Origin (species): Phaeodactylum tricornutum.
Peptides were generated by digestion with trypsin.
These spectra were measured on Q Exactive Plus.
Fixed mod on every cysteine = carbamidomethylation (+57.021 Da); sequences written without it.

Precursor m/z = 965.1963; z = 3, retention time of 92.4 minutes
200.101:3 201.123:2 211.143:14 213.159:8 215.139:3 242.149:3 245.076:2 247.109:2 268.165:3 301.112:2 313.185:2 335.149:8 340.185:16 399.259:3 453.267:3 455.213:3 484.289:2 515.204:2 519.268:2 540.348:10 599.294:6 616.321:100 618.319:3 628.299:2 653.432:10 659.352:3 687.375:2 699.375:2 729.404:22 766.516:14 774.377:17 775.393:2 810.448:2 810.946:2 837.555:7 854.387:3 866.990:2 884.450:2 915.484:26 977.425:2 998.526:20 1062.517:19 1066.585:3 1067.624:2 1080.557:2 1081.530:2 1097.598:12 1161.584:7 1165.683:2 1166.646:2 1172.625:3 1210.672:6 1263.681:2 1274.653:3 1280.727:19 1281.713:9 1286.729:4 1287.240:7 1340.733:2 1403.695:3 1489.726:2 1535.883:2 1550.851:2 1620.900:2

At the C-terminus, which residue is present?
R, that is, arginine.

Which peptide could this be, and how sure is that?
KAQLVLIANDVDPLELVM(+15.99)WLPALCR - 0.99

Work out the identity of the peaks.
y2 at 335.149 | y4 at 519.268 | y5 at 616.321 | y6 at 729.404 | y7 at 915.484 | y8 at 1062.517 | y9 at 1161.584 | b5 at 540.348 | b6 at 653.432 | b7 at 766.516 | b8 at 837.555 | b11 at 1165.683 | b12 at 1280.727 | b15++ at 810.448 | b16++ at 866.990 | y5-NH3 at 599.294 | y8-CH4SO at 998.526 | y10-CH4SO at 1210.672 | b12-NH3 at 1263.681 | internal AQ at 200.101 | internal PL at 211.143 | internal LV at 213.159 | internal QL at 242.149 | internal VM(+15.99) at 247.109 | internal AND at 301.112 | internal AQL at 313.185 | internal PLE at 340.185 | internal PLEL at 453.267 | internal DPLE at 455.213 | internal PLELVM(+15.99) at 699.375 | b15++ iso1 at 810.946

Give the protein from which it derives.
60S ribosomal protein L7a (PHATRDRAFT_23079, B7GA10), residues 140 to 164.